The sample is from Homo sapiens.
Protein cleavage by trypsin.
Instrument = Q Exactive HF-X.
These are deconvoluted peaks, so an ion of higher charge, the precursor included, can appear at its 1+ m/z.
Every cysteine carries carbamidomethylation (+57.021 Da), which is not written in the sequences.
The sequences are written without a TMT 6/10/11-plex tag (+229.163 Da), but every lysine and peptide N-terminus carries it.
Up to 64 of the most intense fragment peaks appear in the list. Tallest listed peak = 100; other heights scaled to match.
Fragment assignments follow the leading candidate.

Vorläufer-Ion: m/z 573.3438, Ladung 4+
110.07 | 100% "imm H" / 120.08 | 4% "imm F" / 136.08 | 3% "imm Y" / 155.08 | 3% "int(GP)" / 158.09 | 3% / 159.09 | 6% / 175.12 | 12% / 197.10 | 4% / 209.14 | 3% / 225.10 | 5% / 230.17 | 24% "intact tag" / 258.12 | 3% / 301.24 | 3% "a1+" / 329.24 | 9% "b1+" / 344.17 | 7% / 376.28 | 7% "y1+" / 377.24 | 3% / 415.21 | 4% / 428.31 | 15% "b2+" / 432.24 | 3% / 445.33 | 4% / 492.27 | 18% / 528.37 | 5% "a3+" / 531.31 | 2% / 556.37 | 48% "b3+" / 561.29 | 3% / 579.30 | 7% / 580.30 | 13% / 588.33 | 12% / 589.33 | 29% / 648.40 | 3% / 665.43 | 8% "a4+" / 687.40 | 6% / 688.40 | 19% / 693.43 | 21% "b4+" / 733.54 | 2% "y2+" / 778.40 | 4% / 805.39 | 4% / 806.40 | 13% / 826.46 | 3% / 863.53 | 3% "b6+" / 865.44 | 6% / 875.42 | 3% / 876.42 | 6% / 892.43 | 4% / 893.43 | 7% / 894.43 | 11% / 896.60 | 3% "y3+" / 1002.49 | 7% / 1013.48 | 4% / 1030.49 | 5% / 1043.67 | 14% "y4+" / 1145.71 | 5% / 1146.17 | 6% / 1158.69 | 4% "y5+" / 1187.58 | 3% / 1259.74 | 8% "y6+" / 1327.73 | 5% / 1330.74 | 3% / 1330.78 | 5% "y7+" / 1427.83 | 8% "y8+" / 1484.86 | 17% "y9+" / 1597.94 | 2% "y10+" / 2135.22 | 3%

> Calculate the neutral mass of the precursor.
The expression (m/z − 1.00728) × 4 evaluates to 2289.346 Da.

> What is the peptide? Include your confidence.
  VVQHLGPATDFYKK 0.99

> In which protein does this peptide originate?
Protein transport protein Sec24B (SEC24B, O95487), residues 837 to 850.

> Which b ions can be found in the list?
b1, b2, b3, b4 and b6.

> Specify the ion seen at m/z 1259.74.
For m/z 1259.74, the assignment is y6+: the last 6 residues (TDFYKK), charge 1+.